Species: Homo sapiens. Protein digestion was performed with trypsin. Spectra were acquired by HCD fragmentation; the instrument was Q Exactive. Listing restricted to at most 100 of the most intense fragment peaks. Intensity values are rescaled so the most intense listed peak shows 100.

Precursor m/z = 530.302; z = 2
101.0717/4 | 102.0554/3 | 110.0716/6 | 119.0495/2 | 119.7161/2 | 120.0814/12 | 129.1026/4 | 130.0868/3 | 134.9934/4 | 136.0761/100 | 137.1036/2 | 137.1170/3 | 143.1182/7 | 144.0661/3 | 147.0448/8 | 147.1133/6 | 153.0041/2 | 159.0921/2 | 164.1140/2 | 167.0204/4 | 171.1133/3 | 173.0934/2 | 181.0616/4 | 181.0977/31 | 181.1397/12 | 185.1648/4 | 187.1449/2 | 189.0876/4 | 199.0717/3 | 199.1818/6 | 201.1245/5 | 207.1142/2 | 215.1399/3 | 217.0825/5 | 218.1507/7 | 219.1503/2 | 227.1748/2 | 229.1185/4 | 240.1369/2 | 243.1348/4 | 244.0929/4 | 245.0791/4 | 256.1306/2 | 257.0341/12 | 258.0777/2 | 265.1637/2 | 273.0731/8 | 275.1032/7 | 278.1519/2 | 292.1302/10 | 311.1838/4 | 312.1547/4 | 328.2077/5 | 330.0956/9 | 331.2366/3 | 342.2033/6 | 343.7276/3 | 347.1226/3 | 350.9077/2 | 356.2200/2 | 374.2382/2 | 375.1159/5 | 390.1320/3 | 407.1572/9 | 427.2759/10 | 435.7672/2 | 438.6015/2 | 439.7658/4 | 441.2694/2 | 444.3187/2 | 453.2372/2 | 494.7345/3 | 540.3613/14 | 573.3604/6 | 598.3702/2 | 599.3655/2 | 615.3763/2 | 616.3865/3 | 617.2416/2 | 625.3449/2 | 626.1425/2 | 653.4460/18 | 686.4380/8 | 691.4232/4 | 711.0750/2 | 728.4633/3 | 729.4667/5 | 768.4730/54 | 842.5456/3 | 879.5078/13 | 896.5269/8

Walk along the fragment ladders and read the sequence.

Precursor at m/z 530.302 and 2+, hence neutral mass 1058.589 Da.

y ladder as read from the C-terminus, with water plus a proton (19.018) as the base:
y1 181.1397: +162.1219 = R(+6.02)
y2 328.2077: +147.0680 = F
y3 427.2759: +99.0682 = V
y4 540.3613: +113.0854 = L/I
y5 653.4460: +113.0847 = L/I
y6 768.4730: +115.0270 = D
y7 896.5269: +128.0539 = Q
Last y ion to whole peptide (MH+): 163.07 = Y

b series | from N-terminus | start H+ (1.007):
b2 292.1302: +291.1229 = a gap that fits Q + Y (order open)
b3 407.1572: +115.0270 = D

The matched sequence, YQDILVFR(+6), has a theoretical mass of 1058.586 Da. Caveat: nothing in these steps tells L from I.

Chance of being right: 99%
Peak assignments: 101.0717 (imm. Q), 120.0814 (imm. F), 136.0761 (imm. Y), 164.1140 (y1-NH3), 181.1397 (y1), 199.1818 (internal IL-CO), 201.1245 (internal DI-CO), 227.1748 (internal IL), 229.1185 (internal DI), 244.0929 (internal QD), 275.1032 (b2-NH3), 292.1302 (b2), 311.1838 (y2-NH3), 328.2077 (y2), 342.2033 (internal DIL), 390.1320 (b3-NH3), 407.1572 (b3), 427.2759 (y3), 439.7658 (y7-H2O²⁺), 441.2694 (internal DILV), 540.3613 (y4), 653.4460 (y5), 768.4730 (y6), 879.5078 (y7-NH3), 896.5269 (y7)